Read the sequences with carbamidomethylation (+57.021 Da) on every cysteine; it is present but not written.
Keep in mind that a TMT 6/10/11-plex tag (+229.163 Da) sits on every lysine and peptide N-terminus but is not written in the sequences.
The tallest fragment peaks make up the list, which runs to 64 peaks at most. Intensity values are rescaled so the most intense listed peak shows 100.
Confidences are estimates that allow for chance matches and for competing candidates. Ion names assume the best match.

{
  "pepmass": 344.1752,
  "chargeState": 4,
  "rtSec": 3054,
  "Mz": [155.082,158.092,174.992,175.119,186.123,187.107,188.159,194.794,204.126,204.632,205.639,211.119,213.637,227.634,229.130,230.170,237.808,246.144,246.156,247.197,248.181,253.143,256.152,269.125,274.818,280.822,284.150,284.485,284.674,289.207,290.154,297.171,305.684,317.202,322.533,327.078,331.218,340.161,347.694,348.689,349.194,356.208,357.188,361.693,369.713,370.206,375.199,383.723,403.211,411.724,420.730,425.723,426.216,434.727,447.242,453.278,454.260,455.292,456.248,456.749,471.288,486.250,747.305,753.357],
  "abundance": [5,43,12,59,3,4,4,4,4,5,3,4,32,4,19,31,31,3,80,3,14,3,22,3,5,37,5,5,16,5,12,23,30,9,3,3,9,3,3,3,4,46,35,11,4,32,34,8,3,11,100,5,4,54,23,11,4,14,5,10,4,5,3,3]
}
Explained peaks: 246.156 = y2 | 175.119 = y1 | 434.727 = b5^2+ | 158.092 = y1-17 | 357.188 = y3-18 | 375.199 = y3 | 370.206 = b4^2+ | 230.170 = tag ion | 305.684 = b3^2+ | 297.171 = b3-17^2+ | 229.130 = y2-17 | 290.154 = b5^3+ | 361.693 = b4-17^2+ | 317.202 = b1 | 289.207 = a1 | 425.723 = b5-18^2+ | 454.260 = b2 | 227.634 = b2^2+ | 204.126 = b3^3+ | 426.216 = b5-17^2+ | 747.305 = y6-17
Interpretation: SHREEMEAR
ID confidence: very strong
Elemental formula: C52[13C]4H93N18[15N]O19S | Monoisotopic mass: 1372.6720 Da | Mass error: -0.2 ppm | Matched intensity: 50% | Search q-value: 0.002 | Source protein: Isoform 2 of Core-binding factor subunit beta (CBFB, Q13951-2) | Location: 159-167 | Observed mass: 1372.672 Da

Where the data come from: The origin of the sample is Homo sapiens. Recorded for this sample: material: lung tissue; clinical group: never-smoker lung adenocarcinoma without EGFR or ALK alteration; extract: tryptic peptides, high-pH reversed-phase fraction, global proteome; fraction: 1. The proteins were cleaved with trypsin. The instrument in this experiment was Q Exactive; ions were fragmented by HCD.